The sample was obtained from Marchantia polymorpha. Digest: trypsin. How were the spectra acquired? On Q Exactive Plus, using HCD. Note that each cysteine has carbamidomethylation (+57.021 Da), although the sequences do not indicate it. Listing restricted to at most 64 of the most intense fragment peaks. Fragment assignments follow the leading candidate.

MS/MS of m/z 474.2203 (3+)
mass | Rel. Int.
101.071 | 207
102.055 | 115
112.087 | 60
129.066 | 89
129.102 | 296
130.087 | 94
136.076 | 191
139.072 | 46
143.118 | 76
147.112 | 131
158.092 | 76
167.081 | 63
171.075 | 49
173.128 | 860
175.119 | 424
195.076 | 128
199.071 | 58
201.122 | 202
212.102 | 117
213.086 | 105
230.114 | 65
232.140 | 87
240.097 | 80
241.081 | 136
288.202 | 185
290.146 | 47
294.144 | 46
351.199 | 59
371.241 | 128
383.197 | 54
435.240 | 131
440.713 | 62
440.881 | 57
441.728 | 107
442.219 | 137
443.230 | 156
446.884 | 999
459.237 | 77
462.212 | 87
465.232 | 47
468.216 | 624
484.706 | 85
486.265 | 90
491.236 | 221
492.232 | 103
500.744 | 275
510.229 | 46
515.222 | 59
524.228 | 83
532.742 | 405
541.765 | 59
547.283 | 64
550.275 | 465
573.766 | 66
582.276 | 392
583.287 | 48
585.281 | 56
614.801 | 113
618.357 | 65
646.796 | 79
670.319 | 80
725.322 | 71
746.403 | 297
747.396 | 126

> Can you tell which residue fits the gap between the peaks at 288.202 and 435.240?
For a gap of 147.038, the match is methionine (M) with oxidation, with residue mass 147.035.

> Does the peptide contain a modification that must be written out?
The answer is yes: oxidation on M9.

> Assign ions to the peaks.
101.071 a1, 102.055 Imm-E, 112.087 Imm-R-NH3, 158.092 y1-NH3, 175.119 y1, 230.114 a2, 240.097 b2-H2O, 241.081 b2-NH3, 288.202 y2, 371.241 y3-CH4SO, 435.240 y3, 468.216 precursor-H2O^3+, 484.706 b8-H2O^2+, 486.265 y4-CH4SO, 500.744 y8-CH4SO^2+, 515.222 int(DRNE), 524.228 y8-NH3^2+, 532.742 y8^2+, 550.275 y9-CH4SO^2+, 573.766 y9-NH3^2+, 582.276 y9^2+, 614.801 y10-CH4SO^2+, 646.796 y10^2+, 725.322 b6-NH3

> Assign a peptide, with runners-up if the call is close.
  QEVDRNEDM[Oxidation]IR | very high